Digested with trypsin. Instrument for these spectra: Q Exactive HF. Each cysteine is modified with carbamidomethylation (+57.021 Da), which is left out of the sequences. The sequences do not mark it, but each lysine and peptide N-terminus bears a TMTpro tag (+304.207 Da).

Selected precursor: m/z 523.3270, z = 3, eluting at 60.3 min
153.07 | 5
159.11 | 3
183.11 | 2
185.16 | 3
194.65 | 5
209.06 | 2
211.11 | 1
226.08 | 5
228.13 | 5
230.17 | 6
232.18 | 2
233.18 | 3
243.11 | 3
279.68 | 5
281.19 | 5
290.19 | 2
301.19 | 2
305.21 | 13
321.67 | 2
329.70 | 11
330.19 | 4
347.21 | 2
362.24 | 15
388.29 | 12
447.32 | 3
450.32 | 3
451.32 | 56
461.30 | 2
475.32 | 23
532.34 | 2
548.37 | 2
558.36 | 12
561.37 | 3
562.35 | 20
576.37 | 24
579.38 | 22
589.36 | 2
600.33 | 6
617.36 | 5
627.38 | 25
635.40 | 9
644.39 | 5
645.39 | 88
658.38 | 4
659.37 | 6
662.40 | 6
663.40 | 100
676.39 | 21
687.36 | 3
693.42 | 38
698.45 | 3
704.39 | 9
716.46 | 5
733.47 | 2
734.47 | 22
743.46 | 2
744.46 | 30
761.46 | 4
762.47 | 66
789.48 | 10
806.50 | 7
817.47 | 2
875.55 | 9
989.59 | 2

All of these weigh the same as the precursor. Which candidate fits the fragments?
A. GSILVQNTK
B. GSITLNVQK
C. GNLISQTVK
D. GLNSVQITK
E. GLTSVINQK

E.

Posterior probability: 0.99
Annotated peaks: 663.40: b4, 645.39: b4-18, 762.47: b5, 451.32: y1, 693.42: y3, 744.46: b5-18, 576.37: b3, 475.32: b2, 734.47: a5, 579.38: y2, 676.39: y3-17, 562.35: y2-17, 362.24: b1, 305.21: tag ion, 558.36: b3-18, 789.48: y4-17, 635.40: a4, 875.55: b6, 806.50: y4, 228.13: internal IN, 243.11: internal NQ, 447.32: a2, 561.37: y2-18, 989.59: b7, 347.21: y3(2+), 548.37: a3, 290.19: y2(2+)